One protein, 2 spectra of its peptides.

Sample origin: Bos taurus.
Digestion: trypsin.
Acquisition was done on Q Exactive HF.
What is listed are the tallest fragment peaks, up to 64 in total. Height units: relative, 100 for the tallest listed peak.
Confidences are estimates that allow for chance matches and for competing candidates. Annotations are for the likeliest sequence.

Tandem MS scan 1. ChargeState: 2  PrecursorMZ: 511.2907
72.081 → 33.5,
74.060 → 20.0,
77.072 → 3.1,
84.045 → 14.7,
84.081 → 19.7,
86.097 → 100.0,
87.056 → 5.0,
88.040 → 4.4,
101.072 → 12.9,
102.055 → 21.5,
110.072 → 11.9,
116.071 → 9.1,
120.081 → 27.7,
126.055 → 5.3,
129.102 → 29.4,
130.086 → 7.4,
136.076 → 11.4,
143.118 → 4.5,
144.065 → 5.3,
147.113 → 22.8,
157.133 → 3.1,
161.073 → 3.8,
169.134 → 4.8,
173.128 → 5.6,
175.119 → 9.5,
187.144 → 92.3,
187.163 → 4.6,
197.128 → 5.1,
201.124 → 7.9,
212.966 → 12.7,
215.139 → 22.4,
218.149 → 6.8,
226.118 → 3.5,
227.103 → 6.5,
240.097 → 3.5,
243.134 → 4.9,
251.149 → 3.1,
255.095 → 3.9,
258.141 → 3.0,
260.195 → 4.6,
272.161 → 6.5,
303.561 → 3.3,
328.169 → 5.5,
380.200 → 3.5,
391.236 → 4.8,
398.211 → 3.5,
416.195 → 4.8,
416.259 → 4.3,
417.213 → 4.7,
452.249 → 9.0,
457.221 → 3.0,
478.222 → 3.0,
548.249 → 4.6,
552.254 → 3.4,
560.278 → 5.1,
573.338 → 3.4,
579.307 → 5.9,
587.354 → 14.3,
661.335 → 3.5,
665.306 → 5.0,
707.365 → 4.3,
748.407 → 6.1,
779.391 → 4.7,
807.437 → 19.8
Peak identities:
  147.11 y1
  260.20 y2
  391.24 y3
  587.35 y5
  807.44 y7
  215.14 b2
  272.16 b3
  129.10 y1-H2O
  130.09 y1-NH3
  452.25 y8-NH3^2+
  197.13 b2-H2O
  417.21 b4-H2O
  74.06 a1
  187.14 a2
  328.17 internal-PVM
  72.08 immonium V
  84.08 immonium K-NH3
  86.10 immonium L/I
  136.08 immonium Y
Rank 1: TIGYPVMIK (prob. 99%)

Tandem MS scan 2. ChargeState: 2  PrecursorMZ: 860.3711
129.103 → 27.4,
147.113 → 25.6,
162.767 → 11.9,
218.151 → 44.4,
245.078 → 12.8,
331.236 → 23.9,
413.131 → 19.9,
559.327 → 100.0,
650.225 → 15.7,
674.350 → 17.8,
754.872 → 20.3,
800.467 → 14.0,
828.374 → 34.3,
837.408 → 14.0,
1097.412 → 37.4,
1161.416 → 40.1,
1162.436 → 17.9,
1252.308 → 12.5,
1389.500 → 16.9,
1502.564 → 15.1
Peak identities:
  147.11 y1
  218.15 y2
  331.24 y3
  559.33 y5
  674.35 y6
  837.41 y7
  413.13 b4
  1161.42 b10
  1389.50 b12
  1502.56 b13
  129.10 y1-H2O
  1097.41 b10-CH4SO
  828.37 precursor-CH4SO^2+
  245.08 internal-DE
Rank 1: (pyro)-QGDEVSM(ox)HYDPMIAK (prob. 99%)

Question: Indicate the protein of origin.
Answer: Methylcrotonoyl-CoA carboxylase subunit alpha, mitochondrial (MCCC1, E1BGC1).

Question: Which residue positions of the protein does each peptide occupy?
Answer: TIGYPVMIK (221-229), QGDEVSMHYDPMIAK (446-460).

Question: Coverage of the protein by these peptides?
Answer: 3% coverage, from 24 of 749 residues.